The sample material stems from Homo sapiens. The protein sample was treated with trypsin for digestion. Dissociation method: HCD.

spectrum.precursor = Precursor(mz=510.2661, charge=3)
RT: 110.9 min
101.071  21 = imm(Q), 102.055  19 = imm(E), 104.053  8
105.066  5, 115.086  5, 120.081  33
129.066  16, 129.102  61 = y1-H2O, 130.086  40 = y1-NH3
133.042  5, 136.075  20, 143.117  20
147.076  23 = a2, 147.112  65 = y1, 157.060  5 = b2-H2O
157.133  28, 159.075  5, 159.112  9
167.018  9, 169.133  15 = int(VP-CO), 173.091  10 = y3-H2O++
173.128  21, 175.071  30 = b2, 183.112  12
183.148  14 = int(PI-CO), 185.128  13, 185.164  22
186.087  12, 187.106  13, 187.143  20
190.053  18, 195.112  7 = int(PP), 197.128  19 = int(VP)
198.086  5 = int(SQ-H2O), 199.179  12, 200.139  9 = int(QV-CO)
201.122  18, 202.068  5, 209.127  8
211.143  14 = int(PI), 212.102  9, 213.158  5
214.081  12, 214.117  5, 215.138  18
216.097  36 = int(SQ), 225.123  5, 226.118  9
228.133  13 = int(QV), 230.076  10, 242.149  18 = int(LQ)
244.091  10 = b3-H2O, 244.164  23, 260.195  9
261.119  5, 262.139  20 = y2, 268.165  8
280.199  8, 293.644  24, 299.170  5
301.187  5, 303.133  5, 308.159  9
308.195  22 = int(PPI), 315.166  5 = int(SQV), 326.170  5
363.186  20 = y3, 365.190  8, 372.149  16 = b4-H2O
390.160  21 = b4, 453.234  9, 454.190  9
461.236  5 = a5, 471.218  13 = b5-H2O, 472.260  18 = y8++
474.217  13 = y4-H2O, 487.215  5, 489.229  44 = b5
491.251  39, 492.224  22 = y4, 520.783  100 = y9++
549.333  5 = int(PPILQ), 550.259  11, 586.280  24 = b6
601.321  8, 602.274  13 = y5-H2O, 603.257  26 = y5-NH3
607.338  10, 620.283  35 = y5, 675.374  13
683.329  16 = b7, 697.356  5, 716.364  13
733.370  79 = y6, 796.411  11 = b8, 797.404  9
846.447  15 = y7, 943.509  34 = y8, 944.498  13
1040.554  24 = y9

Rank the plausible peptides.
SSSQVPPILQETDK (0.99)

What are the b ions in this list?
b2, b4, b5, b6, b7 and b8.

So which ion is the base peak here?
Peak at m/z 520.783, assigned y9++: the last 9 residues (PPILQETDK), charge 2+.

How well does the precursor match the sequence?
Calculated m/z 510.2666 implies an error of -1.0 ppm.